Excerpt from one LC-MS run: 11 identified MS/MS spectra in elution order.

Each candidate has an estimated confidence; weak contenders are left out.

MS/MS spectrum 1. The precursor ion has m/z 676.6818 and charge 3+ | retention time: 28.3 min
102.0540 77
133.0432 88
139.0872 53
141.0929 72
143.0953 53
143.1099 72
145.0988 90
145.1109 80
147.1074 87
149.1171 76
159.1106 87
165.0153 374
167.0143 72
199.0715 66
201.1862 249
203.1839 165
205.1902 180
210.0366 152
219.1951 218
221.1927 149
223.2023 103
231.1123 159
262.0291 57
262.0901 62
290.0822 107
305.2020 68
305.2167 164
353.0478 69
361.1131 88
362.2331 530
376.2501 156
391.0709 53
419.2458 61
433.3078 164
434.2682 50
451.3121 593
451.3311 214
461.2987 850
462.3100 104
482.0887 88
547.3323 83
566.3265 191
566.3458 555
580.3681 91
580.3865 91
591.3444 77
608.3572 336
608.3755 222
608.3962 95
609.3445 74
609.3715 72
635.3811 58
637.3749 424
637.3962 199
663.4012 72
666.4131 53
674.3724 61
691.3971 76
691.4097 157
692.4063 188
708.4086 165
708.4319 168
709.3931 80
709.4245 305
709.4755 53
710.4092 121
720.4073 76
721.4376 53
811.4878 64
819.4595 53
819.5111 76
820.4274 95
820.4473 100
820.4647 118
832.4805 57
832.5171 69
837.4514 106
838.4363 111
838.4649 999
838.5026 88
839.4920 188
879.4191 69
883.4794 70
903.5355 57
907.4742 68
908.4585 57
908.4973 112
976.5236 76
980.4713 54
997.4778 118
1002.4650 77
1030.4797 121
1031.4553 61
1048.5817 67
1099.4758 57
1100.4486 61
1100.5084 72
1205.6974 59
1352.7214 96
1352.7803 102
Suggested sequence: [+304.2054]-AWSDDTSQLGPDK[+304.2054]
Confidence: high
Molecular formula: C74[13C]14H138N22[15N]2O30 | Theoretical neutral mass: 2027.0421 Da | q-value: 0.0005 | Protein: General transcription factor IIH subunit 4 (GTF2H4, A0ABI7YH03) | Taxon: Felis catus
Ion assignments:
ion	m/z
b1+	376.25
y1-H2O+	433.31
y1+	451.31
y8-H2O++	566.33
y2+	566.35
y3+	663.40
y4+	720.41
b5+	879.42
b6+	980.47
y7+	1048.58

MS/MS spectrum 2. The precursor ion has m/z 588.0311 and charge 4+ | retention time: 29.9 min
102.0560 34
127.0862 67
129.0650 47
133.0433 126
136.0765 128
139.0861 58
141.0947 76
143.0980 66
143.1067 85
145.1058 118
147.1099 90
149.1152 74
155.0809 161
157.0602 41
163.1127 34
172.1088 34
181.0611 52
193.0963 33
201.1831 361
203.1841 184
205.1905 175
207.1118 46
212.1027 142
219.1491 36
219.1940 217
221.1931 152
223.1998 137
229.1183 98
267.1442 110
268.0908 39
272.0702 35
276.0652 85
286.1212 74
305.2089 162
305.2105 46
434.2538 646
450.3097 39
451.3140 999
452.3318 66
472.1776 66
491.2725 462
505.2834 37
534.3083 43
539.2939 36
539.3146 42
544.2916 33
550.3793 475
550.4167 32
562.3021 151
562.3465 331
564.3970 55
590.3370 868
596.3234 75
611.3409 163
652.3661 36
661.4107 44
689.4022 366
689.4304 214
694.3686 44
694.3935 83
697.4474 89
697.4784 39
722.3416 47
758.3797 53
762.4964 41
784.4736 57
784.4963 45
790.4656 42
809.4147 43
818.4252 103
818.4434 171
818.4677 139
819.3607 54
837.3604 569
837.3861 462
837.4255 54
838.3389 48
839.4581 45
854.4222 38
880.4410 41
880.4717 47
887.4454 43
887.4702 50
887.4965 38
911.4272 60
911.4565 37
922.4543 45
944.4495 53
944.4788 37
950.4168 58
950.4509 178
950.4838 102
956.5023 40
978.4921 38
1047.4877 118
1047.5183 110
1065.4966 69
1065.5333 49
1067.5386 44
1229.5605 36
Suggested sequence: [+304.2054]-EQC[+57.0215]DLLGPGMADM[+15.9949]C[+57.0215]K[+304.2054]
Confidence: very high
Molecular formula: C82[13C]14H161N25[15N]2O32S4 | Theoretical neutral mass: 2348.1094 Da | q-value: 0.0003 | Protein: Prosaposin (PSAP, A0ABI7YHN0) | Taxon: Felis catus
Ion assignments:
ion	m/z
Imm-E	102.06
Imm-C(cam)	133.04
int. GPG	212.10
int. PGM	286.12
tag ion	305.21
b1+	434.25
y1+	451.31
a2+	534.31
y2+	611.34
b3+	722.34
y3+	758.38
y4-CH4SO+	809.41
b4-H2O+	819.36
b4+	837.36
y5-CH4SO+	880.44
a5+	922.45
y5+	944.45
b5+	950.45
y8+	1229.56

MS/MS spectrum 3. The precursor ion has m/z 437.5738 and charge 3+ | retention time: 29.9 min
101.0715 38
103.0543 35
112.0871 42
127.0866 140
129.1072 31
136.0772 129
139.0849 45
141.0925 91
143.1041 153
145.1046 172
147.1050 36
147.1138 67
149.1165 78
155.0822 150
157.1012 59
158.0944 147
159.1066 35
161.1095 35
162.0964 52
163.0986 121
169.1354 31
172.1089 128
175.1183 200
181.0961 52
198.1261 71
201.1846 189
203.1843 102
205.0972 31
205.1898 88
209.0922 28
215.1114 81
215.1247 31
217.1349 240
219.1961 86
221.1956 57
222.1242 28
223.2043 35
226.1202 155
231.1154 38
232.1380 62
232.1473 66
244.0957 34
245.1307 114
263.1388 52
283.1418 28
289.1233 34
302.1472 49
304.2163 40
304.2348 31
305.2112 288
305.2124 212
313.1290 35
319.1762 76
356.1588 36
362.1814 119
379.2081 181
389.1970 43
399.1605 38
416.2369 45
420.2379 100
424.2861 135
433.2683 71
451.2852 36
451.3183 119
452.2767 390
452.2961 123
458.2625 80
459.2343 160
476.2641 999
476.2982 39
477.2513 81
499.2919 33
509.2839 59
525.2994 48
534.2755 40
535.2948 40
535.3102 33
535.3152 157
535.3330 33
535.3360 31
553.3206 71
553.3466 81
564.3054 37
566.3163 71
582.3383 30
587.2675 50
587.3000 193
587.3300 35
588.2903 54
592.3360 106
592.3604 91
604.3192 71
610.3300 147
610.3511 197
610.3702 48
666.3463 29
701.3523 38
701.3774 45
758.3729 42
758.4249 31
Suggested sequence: [+304.2054]-FTGPQPFGR
Confidence: very high
Molecular formula: C54[13C]7H91N16[15N]O15 | Theoretical neutral mass: 1309.7086 Da | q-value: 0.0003 | Protein: Thrombospondin 1 (THBS1, A0ABI7YQD1) | Taxon: Felis catus
Ion assignments:
ion	m/z
Imm-Q	101.07
Imm-R-NH3	112.09
y1-NH3+	158.09
y1+	175.12
y2-NH3+	215.11
y2+	232.14
int. GPQ	283.14
int. PFG	302.15
tag ion	305.21
y3-NH3+	362.18
y3+	379.21
a1+	424.29
b1+	452.28
y4-NH3+	459.23
y4+	476.26
b2-H2O+	535.32
b2+	553.32
y5-NH3+	587.30
b3-H2O+	592.34
y5+	604.32
b3+	610.35
y6+	701.38

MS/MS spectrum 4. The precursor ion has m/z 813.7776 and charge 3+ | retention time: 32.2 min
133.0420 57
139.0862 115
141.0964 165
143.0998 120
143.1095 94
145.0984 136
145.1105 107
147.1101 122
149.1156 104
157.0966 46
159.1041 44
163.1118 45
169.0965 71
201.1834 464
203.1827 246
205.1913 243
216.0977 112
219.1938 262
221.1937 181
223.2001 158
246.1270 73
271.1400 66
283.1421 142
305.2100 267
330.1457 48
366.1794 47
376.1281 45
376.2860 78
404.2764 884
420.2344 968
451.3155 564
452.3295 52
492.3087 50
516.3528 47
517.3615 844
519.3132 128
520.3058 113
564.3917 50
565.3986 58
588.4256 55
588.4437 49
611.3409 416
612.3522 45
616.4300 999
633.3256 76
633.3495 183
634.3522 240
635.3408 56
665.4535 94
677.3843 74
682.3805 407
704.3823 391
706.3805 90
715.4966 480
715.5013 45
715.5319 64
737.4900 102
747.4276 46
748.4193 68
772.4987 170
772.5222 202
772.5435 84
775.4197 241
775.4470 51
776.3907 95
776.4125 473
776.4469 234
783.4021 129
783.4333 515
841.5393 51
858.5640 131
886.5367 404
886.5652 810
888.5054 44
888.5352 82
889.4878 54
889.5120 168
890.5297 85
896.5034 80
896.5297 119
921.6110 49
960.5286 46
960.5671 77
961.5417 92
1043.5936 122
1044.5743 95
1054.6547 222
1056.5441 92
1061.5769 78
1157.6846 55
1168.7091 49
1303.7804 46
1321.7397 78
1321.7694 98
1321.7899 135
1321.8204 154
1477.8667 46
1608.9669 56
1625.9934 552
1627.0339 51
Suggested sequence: [+304.2054]-VIVVGNPANTNC[+57.0215]LTAC[+57.0215]K[+304.2054]
Confidence: very high
Molecular formula: C90[13C]14H179N29[15N]2O31S2 | Theoretical neutral mass: 2438.3235 Da | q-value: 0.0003 | Protein: Malate dehydrogenase, cytoplasmic (MDH1, Q7YRU4) | Taxon: Felis catus
Ion assignments:
ion	m/z
Imm-C(cam)	133.04
int. VGN	271.14
tag ion	305.21
int. TNC[+57.0215]	376.13
a1+	376.29
b1+	404.28
y1+	451.32
b2+	517.36
a3+	588.44
y2+	611.34
b3+	616.43
y3+	682.38
b4+	715.50
b5+	772.52
y4+	783.43
a6+	858.56
b6+	886.57
y5+	896.53
b8+	1054.65
y6+	1056.54
b9+	1168.71

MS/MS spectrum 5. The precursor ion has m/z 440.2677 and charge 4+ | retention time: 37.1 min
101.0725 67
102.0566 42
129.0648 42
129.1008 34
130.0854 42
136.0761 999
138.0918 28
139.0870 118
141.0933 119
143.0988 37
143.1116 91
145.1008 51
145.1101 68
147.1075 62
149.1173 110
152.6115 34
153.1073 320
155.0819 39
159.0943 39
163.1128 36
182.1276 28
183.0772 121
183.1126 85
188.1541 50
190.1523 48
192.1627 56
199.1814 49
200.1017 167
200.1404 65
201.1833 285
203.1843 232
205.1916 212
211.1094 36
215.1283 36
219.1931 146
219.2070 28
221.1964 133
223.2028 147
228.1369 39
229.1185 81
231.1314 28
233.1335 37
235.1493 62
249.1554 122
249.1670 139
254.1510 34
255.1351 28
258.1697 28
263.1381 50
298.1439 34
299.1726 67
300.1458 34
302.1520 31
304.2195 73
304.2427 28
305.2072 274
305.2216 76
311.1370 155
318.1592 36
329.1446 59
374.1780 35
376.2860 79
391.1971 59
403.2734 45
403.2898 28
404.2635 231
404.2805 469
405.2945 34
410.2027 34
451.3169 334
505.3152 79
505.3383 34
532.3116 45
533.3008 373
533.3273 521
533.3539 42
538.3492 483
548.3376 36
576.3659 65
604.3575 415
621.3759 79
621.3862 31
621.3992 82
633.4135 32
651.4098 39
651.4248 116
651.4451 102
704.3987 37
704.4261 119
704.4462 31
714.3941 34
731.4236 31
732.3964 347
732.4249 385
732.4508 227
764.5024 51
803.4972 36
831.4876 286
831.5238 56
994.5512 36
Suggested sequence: [+304.2054]-VEAQVYILSK[+304.2054]
Confidence: very high
Molecular formula: C67[13C]14H136N18[15N]2O22 | Theoretical neutral mass: 1757.0548 Da | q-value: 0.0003 | Protein: Elongation factor Tu (TUFM, A0ABI7Z494) | Taxon: Felis catus
Ion assignments:
ion	m/z
Imm-Y	136.08
int. AQV	299.17
int. EAQ-H2O	311.14
int. EAQ	329.14
a1+	376.29
int. QVY	391.20
b1+	404.28
y1+	451.32
y6-NH3++	505.32
b2+	533.33
y2+	538.35
a3+	576.37
b3+	604.36
a4+	704.43
b4+	732.42
a5+	803.50
b5+	831.49
b6+	994.55

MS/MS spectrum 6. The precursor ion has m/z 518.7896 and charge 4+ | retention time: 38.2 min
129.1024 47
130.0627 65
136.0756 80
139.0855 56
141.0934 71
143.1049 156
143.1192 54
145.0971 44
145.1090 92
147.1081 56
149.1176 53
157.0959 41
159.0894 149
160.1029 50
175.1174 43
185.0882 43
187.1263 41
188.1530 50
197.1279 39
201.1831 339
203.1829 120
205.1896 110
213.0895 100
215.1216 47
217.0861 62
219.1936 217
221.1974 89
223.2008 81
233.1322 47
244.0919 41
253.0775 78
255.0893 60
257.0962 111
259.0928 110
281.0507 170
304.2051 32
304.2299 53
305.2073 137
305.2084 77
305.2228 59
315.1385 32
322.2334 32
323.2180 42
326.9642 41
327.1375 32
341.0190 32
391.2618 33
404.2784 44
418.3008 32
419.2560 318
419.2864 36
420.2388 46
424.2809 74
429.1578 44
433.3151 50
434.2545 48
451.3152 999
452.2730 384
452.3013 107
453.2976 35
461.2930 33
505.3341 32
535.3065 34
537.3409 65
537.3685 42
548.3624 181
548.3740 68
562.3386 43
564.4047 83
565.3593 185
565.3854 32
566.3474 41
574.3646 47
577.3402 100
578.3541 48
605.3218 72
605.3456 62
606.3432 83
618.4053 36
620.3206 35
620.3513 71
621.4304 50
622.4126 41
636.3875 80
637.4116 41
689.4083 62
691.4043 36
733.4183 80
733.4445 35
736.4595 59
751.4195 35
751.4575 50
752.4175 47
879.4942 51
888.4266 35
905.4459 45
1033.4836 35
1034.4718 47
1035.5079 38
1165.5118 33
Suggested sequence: [+304.2054]-FLADQQSEIDGLK[+304.2054]
Confidence: very high
Molecular formula: C78[13C]14H150N22[15N]2O29 | Theoretical neutral mass: 2071.1411 Da | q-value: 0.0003 | Protein: Nucleoprotein TPR (TPR, A0ABI7WAT2) | Taxon: Felis catus
Ion assignments:
ion	m/z
a1+	424.28
y1+	451.32
b1+	452.27
a2+	537.37
y2+	564.40
b2+	565.36
y3+	621.43
b4-H2O+	733.42
y4+	736.46
b4+	751.42
b5+	879.49

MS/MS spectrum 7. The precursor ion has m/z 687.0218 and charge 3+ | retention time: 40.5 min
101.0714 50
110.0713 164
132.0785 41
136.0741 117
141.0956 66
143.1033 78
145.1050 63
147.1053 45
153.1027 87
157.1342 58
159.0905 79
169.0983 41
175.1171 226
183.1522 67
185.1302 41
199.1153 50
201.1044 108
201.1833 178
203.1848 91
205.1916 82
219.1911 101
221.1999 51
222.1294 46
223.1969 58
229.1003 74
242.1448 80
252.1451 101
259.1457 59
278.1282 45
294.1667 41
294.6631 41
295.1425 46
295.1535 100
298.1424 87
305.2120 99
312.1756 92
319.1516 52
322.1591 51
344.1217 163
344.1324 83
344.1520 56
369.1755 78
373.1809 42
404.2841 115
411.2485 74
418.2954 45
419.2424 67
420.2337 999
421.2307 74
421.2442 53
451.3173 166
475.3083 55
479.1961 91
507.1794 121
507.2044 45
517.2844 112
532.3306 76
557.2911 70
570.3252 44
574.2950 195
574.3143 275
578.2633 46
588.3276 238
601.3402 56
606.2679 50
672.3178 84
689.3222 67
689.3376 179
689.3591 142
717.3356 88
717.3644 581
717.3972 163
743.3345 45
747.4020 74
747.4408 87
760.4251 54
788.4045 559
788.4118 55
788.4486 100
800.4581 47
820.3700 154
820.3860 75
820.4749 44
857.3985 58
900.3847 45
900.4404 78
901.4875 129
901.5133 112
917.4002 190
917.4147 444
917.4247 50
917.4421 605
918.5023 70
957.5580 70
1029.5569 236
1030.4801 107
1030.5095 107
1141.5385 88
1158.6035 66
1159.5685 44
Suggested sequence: [+304.2054]-DPAEALQLPMDYVHR
Confidence: very high
Molecular formula: C84[13C]7H143N24[15N]O27S | Theoretical neutral mass: 2058.0511 Da | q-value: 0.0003 | Protein: Phenylalanine--tRNA ligase alpha subunit (FARSA, A0ABI8ARW3) | Taxon: Felis catus
Ion assignments:
ion	m/z
Imm-Q	101.07
Imm-H	110.07
Imm-Y	136.07
y1+	175.12
y2-H2O+	294.17
y2-NH3+	295.15
tag ion	305.21
y2+	312.18
int. PAEA	369.18
y3+	411.25
b1+	420.23
b2+	517.28
y4-NH3+	557.29
b3-H2O+	570.33
y4+	574.31
b3+	588.33
y5-NH3+	672.32
y5+	689.34
b4+	717.36
b5+	788.41
y6+	820.37
y7-NH3+	900.38
b6+	901.49
y7+	917.42
b7+	1029.56
y8+	1030.51
y9-NH3+	1141.54

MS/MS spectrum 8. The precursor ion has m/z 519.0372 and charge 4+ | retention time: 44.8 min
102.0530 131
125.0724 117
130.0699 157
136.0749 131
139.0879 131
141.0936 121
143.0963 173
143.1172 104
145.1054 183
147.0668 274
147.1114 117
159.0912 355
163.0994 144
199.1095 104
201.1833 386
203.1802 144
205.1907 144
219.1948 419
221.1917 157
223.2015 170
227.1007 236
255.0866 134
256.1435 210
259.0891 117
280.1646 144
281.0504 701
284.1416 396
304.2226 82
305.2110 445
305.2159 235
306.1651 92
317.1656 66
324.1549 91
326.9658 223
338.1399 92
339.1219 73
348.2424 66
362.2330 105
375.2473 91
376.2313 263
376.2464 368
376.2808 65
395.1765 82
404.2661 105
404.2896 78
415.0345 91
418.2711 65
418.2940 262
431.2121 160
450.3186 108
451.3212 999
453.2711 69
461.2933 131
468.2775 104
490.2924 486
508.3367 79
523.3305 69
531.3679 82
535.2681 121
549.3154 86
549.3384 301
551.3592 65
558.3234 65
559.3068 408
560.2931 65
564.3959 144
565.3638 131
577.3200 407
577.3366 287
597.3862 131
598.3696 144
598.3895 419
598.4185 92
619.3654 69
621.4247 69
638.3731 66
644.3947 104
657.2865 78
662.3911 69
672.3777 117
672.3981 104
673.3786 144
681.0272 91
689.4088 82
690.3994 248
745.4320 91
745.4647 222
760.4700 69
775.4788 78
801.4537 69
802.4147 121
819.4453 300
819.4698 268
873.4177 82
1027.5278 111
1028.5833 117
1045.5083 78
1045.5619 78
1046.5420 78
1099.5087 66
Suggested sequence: [+304.2054]-ANSLEPEPWFFK[+304.2054]
Confidence: very high
Molecular formula: C85[13C]14H145N21[15N]2O25 | Theoretical neutral mass: 2072.1192 Da | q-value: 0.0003 | Protein: Tyrosine-protein kinase (LCK, A0ABI8AM55) | Taxon: Felis catus
Ion assignments:
ion	m/z
Imm-W	159.09
tag ion	305.21
int. PEP	324.15
b1+	376.25
y1+	451.32
b2+	490.29
a3+	549.34
b3-H2O+	559.31
b3-NH3+	560.29
b3+	577.32
y2+	598.39
b4-H2O+	672.40
b4-NH3+	673.38
b4+	690.40
y3+	745.46
b5-H2O+	801.45
b5-NH3+	802.41
b5+	819.45
b7-H2O+	1027.53
y5+	1028.58
b7+	1045.56

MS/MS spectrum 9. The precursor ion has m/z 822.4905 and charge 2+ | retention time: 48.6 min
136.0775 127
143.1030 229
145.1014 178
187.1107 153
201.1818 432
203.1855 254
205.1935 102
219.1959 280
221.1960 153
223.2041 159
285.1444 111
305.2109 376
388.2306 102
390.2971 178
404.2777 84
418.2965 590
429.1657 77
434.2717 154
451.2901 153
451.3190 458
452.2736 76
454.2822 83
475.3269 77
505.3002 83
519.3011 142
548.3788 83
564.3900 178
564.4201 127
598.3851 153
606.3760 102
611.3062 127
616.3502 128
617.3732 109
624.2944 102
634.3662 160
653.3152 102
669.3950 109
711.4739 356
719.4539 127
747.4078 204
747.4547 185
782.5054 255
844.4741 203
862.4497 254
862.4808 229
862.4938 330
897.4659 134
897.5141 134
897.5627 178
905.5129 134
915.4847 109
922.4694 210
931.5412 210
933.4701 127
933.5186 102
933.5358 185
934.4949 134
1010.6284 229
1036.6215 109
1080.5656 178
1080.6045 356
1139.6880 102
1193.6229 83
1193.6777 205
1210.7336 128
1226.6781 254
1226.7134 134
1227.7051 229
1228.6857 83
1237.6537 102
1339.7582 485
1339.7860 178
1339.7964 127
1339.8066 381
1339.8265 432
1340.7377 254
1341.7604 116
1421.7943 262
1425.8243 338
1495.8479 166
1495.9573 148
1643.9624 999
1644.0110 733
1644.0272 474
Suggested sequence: [+304.2054]-ISELDAFLK[+304.2054]
Confidence: very high
Molecular formula: C62[13C]14H126N16[15N]2O21 | Theoretical neutral mass: 1642.9755 Da | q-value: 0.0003 | Protein: Proteasome activator complex subunit 1 (PSME1, A0ABI7ZZE2) | Taxon: Felis catus
Ion assignments:
ion	m/z
tag ion	305.21
a1+	390.30
b1+	418.30
y1+	451.32
a3+	606.38
b3-H2O+	616.35
b3+	634.37
y3+	711.47
b4+	747.45
y4+	782.51
b5-H2O+	844.47
b5+	862.48
b6+	933.52
y6+	1010.63
b7+	1080.60
b8+	1193.68
y8+	1226.68

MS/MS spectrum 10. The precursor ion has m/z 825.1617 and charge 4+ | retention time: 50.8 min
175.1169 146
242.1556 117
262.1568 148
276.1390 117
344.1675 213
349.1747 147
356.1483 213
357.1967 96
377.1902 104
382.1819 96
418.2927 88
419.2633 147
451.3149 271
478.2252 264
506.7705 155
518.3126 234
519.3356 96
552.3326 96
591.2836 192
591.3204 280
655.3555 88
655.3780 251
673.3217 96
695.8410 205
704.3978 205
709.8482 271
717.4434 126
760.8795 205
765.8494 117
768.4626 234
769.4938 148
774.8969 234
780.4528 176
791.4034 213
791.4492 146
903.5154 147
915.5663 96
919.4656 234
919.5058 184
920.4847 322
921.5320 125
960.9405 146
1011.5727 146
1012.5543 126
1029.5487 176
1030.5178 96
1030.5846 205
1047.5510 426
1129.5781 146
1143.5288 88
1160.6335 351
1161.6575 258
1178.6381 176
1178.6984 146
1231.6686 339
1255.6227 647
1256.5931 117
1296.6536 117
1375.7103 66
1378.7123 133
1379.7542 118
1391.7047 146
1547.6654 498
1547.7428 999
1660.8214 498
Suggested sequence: [+304.2054]-NVHLQDEDYEIMQFAIQQSLLESSR
Confidence: very high
Molecular formula: C136[13C]7H225N38[15N]O48S | Theoretical neutral mass: 3296.6290 Da | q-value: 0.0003 | Protein: Ankyrin repeat domain-containing protein (ANKRD13A, A0ABI7ZR89) | Taxon: Felis catus
Ion assignments:
ion	m/z
y1+	175.12
b1+	419.26
y4+	478.23
y5+	591.32
b3+	655.38
y23++++	695.84
y6+	704.40
b9++	709.85
b10-NH3++	765.85
b4+	768.46
b6+	1011.57
y9-H2O+	1029.55
y9-NH3+	1030.52
y9+	1047.55
y10+	1160.63
y11+	1231.67
b8+	1255.62
y21-H2O++	1256.59
y12+	1378.71
b10+	1547.74
b11+	1660.82

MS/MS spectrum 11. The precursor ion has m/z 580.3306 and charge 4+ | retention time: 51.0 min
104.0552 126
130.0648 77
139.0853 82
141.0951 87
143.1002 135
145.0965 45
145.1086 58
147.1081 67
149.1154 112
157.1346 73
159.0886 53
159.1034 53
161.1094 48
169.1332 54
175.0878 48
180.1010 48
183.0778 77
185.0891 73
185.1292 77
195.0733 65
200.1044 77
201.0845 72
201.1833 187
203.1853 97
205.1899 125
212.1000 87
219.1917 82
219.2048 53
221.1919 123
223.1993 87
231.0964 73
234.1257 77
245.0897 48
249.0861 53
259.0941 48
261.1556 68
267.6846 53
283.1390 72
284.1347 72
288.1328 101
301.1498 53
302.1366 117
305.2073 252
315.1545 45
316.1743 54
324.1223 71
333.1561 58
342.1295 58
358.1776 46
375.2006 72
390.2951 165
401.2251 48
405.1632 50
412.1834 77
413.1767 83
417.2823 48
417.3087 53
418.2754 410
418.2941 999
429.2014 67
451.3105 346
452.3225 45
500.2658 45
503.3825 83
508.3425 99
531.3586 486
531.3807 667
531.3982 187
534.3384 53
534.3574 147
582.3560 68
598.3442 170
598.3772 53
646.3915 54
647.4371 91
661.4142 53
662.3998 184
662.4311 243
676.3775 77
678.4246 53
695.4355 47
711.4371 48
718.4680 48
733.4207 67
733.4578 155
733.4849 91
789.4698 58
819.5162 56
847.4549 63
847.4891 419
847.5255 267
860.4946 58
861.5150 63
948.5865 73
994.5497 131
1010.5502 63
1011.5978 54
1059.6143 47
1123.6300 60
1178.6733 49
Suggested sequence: [+304.2054]-ILMANFLAQTEALM[+15.9949]K[+304.2054]
Confidence: very high
Molecular formula: C90[13C]14H176N24[15N]2O28S2 | Theoretical neutral mass: 2317.2999 Da | Protein: Glucose-6-phosphate isomerase (GPI, A0ABI7XMM7) | Taxon: Felis catus
Ion assignments:
ion	m/z
Imm-M	104.06
int. AQT-H2O	283.14
int. AQT	301.15
int. ANF	333.16
int. NFL	375.20
a1+	390.30
b1+	418.29
y1+	451.31
a2+	503.38
b2+	531.38
y2+	598.34
y3-CH4SO+	647.44
b3+	662.43
y3+	711.44
y4-CH4SO+	718.47
b4+	733.46
b5+	847.49
y6-H2O+	994.55
b8+	1178.67

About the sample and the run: Material from Felis catus was analysed. Sample conditions: time: 7 days post-infection. Digestion of the proteins employed trypsin. Acquisition instrument: TripleTOF 5600.